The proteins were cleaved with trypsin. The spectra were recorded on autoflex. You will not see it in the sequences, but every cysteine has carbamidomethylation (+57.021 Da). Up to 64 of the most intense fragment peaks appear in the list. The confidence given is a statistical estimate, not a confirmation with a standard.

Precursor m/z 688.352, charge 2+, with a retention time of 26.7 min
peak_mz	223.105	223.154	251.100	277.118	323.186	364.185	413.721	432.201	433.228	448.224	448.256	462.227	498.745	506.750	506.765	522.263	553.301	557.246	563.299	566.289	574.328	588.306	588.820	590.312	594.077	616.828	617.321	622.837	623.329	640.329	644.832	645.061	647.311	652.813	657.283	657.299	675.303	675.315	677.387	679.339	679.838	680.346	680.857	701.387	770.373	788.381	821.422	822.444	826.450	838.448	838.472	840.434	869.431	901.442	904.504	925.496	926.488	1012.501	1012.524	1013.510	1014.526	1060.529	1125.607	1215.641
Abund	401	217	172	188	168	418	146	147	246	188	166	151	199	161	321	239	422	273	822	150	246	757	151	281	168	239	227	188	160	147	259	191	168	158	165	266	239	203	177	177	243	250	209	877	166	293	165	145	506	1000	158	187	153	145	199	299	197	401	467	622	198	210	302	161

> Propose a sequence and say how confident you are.
1. SYLSSHIANVER, almost certain, 99%

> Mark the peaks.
[(223.105, "a2"), (251.100, "b2"), (364.185, "b3"), (506.765, "y9++"), (563.299, "y10++"), (588.306, "y5"), (644.832, "y11++"), (647.311, "a6"), (657.299, "b6-H2O"), (675.315, "b6"), (679.339, "prec-H2O++"), (679.838, "prec-NH3++"), (680.346, "prec-NH3++ isotope"), (701.387, "y6"), (770.373, "b7-H2O"), (788.381, "b7"), (821.422, "y7-NH3"), (838.448, "y7"), (925.496, "y8"), (1012.524, "y9"), (1125.607, "y10")]

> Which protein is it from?
Gelsolin (GSN, P06396), residues 408 to 419 (other genes whose proteins hold it: 1).

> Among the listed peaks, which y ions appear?
y5, y6, y7, y8, y9, y10 and y11.